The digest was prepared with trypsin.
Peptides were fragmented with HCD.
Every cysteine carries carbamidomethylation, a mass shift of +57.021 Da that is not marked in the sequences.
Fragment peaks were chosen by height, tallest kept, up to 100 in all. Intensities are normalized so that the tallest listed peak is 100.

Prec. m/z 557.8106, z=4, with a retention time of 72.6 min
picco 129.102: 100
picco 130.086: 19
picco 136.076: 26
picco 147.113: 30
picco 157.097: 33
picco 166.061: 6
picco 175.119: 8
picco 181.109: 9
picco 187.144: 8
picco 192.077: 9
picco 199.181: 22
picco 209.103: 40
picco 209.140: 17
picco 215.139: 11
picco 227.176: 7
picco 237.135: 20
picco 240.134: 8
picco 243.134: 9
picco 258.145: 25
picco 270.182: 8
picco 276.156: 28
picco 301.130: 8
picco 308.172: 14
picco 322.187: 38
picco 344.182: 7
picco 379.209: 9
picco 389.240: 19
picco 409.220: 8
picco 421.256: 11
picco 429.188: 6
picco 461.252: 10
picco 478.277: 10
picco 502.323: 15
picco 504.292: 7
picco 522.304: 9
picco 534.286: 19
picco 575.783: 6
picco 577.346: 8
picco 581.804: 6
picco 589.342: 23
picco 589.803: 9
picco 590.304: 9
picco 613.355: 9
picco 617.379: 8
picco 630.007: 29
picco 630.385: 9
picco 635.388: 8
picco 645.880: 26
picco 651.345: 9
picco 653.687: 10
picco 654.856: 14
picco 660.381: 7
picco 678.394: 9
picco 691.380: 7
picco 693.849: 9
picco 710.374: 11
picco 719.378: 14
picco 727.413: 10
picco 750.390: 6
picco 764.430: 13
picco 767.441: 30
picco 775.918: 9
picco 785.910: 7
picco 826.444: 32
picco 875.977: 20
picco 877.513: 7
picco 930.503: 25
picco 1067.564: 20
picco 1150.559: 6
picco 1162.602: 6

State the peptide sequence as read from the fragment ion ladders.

From precursor m/z 557.8106 and charge 4+, the neutral mass comes to 2227.213 Da.

The y-ion series, read from the C-terminus, with a start of 19.018 (water plus a proton):
y1 147.113: +128.095 = K
y2 276.156: +129.043 = E
y3 389.240: +113.084 = L/I
y4 502.323: +113.083 = L/I
y5 630.385: +128.062 = Q
y6 767.441: +137.056 = H
y7 930.503: +163.062 = Y
y8 1067.564: +137.061 = H
What remains between the final y ion and the whole peptide (MH+)? 1160.66 = residues left unassigned

b series, read from the N-terminus, beginning at a proton (1.007):
b? 157.097: +156.090 = possibly R, or G + V
b? 270.182: +113.085 = L/I
b? 478.277: +208.095 = possibly A + H
b? 577.346: +99.069 = V
b? 678.394: +101.048 = T

The complement of y 1067.564 lies 483.27 from b 678.394: residues left unassigned

These steps get as far as (156.090 Da)L(208.095 Da)VT(483.27 Da)HYHQLLEK, leaving the gaps open. Read L as L or I.

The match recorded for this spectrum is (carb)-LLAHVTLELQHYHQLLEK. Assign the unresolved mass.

Gap 156.090 -> (carb)-L (156.090)
Gap 208.095 -> AH (208.096)
Gap 483.27 -> LELQ (483.269)
Total: 2227.211 Da calculated, 2227.213 Da from the precursor.

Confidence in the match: 0.99
Marked peaks:
- y1, 147.11
- y2, 276.16
- y3, 389.24
- y4, 502.32
- y5, 630.39
- y6, 767.44
- y7, 930.50
- y8, 1067.56
- y8++, 534.29
- y10++, 654.86
- y11++, 719.38
- y12++, 775.92
- y13++, 826.44
- y14++, 875.98
- y15+++, 630.01
- y16+++, 653.69
- y17+++, 691.38
- b1, 157.10
- b2, 270.18
- b4, 478.28
- b5, 577.35
- b6, 678.39
- y1-NH3, 130.09
- y2-H2O, 258.15
- y5-NH3, 613.36
- y9-NH3++, 589.80
- y11-H2O++, 710.37
- b6-H2O, 660.38
- a1, 129.10
- int(AH-CO), 181.11
- int(TL-CO), 187.14
- int(LL-CO), 199.18
- int(AH), 209.10
- int(HV-CO), 209.14
- int(TL), 215.14
- int(LL), 227.18
- int(HV), 237.14
- int(LE), 243.13
- int(HY), 301.13
- int(AHV), 308.17
- int(LAH), 322.19
- int(TLE), 344.18
- int(LQH), 379.21
- int(AHVT), 409.22
- int(LAHV), 421.26
- int(QHY), 429.19
- immonium Y, 136.08
- y9-NH3++ 13C, 590.30